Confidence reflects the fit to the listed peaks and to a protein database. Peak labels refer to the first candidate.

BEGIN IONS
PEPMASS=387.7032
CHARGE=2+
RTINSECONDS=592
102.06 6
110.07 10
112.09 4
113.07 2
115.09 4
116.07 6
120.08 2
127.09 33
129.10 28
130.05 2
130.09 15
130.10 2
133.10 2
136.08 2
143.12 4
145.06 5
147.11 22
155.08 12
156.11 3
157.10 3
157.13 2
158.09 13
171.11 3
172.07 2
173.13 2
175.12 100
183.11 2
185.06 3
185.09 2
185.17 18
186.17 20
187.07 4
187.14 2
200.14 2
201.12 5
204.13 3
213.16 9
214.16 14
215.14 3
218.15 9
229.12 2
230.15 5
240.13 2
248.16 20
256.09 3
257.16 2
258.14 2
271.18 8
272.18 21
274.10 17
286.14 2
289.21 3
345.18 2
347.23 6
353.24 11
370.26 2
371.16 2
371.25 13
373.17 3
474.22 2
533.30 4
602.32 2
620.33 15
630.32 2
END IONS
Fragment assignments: imm. E 102.06, a(2) 127.09, y(1)-H2O 129.10, y(1)-NH3 130.09, y(1) 147.11, b(2) 155.08, y(2)-H2O 230.15, y(2) 248.16, int. SGE-H2O 256.09, y(5)-H2O^2 258.14, int. SGE 274.10, int. GEV 286.14, y(3) 347.23, int. PSGE 371.16, int. SGEV 373.17, y(5) 533.30, y(6)-H2O 602.32, y(6) 620.33
Candidate sequences:
1. GPSGEVTK, 0.98
Chemical formula: C32H55N9O13
Theoretical neutral mass: 773.3919 Da
Error: -0.1 ppm
Share of listed intensity explained: 37%
Bonds covered: 5 of 7
Neutral mass: 773.392 Da

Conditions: Sample source (organism): Drosophila melanogaster. Experimental condition: extract: affinity pull-down. Peptides were generated by digestion with trypsin. MS instrument: Q Exactive | fragmentation: HCD.